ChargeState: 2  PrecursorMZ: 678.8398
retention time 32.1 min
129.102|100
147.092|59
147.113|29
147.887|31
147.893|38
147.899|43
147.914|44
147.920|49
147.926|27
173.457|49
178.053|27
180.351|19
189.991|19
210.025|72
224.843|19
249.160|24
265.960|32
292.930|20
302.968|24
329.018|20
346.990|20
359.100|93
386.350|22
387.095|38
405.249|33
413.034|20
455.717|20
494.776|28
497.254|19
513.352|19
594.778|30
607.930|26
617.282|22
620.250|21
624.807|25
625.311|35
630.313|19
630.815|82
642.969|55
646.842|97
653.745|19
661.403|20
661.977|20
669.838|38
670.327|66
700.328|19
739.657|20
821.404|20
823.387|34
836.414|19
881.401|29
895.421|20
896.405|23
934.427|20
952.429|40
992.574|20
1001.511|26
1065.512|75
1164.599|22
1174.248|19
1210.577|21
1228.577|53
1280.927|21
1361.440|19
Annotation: 147.113 is y1 +K, 823.387 is y7, 952.429 is y8 +E, 1065.512 is y9 +I, 1228.577 is y10 +Y, 405.249 is b3 +KYI, 821.404 is b7, 1210.577 is b10 +M[Oxidation]LE, 129.102 is y1-H2O, 934.427 is y8-H2O, 1001.511 is y9-CH4SO, 646.842 is precursor-CH4SO²⁺, 669.838 is precursor-H2O²⁺, 670.327 is precursor-NH3²⁺
ID: KYIETGEM[Oxidation]LEK
Certainty: 99%
Close rivals: none close
PTMs: oxidation on M8
Theoretical neutral mass: 1355.6643 Da
Mass error: +0.6 ppm
Explained intensity: 30%
Bond coverage: 6 of 10
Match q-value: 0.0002
Source protein: K(+)-insensitive pyrophosphate-energized proton pump (hppA, A0A916KMB5)
Position in protein: 646-656

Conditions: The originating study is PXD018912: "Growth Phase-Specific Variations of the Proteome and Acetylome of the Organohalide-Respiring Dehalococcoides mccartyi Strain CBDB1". Organism: Dehalococcoides mccartyi CBDB1. The sample: strain: CBDB1; material: cells; medium: carbonate-buffered synthetic medium with acetate, hydrogen and 1,2,3-trichlorobenzene. Digested with trypsin.